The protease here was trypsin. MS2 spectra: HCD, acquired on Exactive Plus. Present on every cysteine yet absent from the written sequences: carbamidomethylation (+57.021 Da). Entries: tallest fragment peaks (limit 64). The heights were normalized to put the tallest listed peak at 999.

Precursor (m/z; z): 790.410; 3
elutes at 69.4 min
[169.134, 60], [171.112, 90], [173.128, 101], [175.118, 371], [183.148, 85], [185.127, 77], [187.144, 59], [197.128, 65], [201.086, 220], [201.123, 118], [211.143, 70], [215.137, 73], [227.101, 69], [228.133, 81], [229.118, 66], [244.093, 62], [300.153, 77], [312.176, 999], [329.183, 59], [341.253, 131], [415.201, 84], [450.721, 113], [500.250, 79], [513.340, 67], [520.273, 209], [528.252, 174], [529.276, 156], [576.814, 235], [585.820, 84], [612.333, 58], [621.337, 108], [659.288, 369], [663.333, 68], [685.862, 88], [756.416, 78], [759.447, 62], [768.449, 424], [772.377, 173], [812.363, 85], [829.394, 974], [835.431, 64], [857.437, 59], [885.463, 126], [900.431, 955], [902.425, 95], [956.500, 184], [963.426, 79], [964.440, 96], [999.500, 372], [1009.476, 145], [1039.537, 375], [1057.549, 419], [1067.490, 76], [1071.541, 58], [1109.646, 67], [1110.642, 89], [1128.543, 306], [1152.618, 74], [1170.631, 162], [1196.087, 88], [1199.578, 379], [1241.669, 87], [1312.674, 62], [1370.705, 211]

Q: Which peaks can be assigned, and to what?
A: int(VA) 171.11; y1 175.12; int(IA) 185.13; int(IT-CO) 187.14; int(IT-H2O) 197.13; int(EA) 201.09; int(EV-CO) 201.12; b2-NH3 211.14; int(IT) 215.14; int(VAG) 228.13; int(EV) 229.12; int(NE) 244.09; int(AEV) 300.15; y2 312.18; b3 341.25; y7++ 415.20; y8++ 450.72; y9++ 500.25; b5 513.34; b10-H2O++ 520.27; y4 528.25; b10++ 529.28; b11-H2O++ 576.81; b11++ 585.82; b12-H2O++ 612.33; b12++ 621.34; y5 659.29; b13++ 685.86; b7 756.42; y6 772.38; y7-NH3 812.36; y7 829.39; b8 885.46; y8 900.43; b9 956.50; y9 999.50; b10-H2O 1039.54; b10 1057.55; y10 1128.54; b11-H2O 1152.62; b11 1170.63; y11 1199.58; b12 1241.67; b13 1370.71

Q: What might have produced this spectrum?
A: KVITANEEATIAEVAGLMTDHR (0.99)

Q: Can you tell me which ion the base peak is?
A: The identity of the m/z 312.176 peak is y2: the last 2 residues (HR), charge 1+.

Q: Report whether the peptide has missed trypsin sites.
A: 1, located after K1.

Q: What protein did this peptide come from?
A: Putative signal transduction protein with CBS domains (Moth_1134, Q2RJE1), residues 100 to 121; number of other genes with the same peptide: 1.

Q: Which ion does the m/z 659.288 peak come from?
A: It is y5 at m/z 659.288: the last 5 residues (MTDHR), charge 1+.